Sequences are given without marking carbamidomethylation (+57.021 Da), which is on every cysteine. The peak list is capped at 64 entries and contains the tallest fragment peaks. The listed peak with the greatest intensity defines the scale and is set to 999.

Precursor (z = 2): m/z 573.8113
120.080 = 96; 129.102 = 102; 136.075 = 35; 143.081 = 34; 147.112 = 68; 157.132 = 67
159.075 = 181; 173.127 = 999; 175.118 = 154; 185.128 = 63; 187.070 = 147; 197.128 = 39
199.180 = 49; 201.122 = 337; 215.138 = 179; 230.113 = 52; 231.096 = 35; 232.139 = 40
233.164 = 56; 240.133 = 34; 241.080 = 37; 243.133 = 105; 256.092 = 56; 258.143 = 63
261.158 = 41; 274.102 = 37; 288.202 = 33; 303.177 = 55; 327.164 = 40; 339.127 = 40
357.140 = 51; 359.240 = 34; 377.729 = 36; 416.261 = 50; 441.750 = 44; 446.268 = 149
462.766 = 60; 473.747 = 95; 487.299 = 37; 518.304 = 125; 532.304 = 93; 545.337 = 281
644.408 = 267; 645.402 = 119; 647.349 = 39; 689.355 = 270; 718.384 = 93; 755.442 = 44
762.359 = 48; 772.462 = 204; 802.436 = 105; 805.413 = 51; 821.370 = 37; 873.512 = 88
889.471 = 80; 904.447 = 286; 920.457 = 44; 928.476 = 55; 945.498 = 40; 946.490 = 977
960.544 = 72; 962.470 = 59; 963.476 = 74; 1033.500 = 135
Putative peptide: TVGSLDSAIAGR
Estimated confidence: 99%
Mods: none
Bonds covered: 9 of 11
Residues whose order the peaks leave open: T1-V2, D6-S7
Matched peaks:
120.080 = 96 "?"; 129.102 = 102 "?"; 136.075 = 35 "?"; 143.081 = 34 "?"; 147.112 = 68 "?"; 157.132 = 67 "int. AI-CO"
159.075 = 181 "int. SA"; 173.127 = 999 "a2"; 175.118 = 154 "y1"; 185.128 = 63 "int. AI"; 187.070 = 147 "?"; 197.128 = 39 "?"
199.180 = 49 "?"; 201.122 = 337 "b2"; 215.138 = 179 "?"; 230.113 = 52 "?"; 231.096 = 35 "?"; 232.139 = 40 "y2"
233.164 = 56 "?"; 240.133 = 34 "b3-H2O"; 241.080 = 37 "?"; 243.133 = 105 "?"; 256.092 = 56 "int. DSA-H2O"; 258.143 = 63 "b3"
261.158 = 41 "?"; 274.102 = 37 "int. DSA"; 288.202 = 33 "?"; 303.177 = 55 "y3"; 327.164 = 40 "b4-H2O"; 339.127 = 40 "?"
357.140 = 51 "?"; 359.240 = 34 "?"; 377.729 = 36 "?"; 416.261 = 50 "y4"; 441.750 = 44 "?"; 446.268 = 149 "?"
462.766 = 60 "?"; 473.747 = 95 "y10++"; 487.299 = 37 "y5"; 518.304 = 125 "?"; 532.304 = 93 "?"; 545.337 = 281 "?"
644.408 = 267 "?"; 645.402 = 119 "?"; 647.349 = 39 "?"; 689.355 = 270 "y7"; 718.384 = 93 "?"; 755.442 = 44 "?"
762.359 = 48 "?"; 772.462 = 204 "?"; 802.436 = 105 "y8"; 805.413 = 51 "?"; 821.370 = 37 "?"; 873.512 = 88 "?"
889.471 = 80 "y9"; 904.447 = 286 "?"; 920.457 = 44 "?"; 928.476 = 55 "y10-H2O"; 945.498 = 40 "?"; 946.490 = 977 "y10"
960.544 = 72 "?"; 962.470 = 59 "?"; 963.476 = 74 "?"; 1033.500 = 135 "?"

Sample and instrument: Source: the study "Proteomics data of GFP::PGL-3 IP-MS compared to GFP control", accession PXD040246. Sampled organism(s): Caenorhabditis elegans. The sample: material: embryos; treatment: heat stress (26 °C); extract: GFP-Trap immunoprecipitation. Digestion was done with trypsin. For these measurements the instrument was Orbitrap Exploris 480 and fragmentation was done by HCD.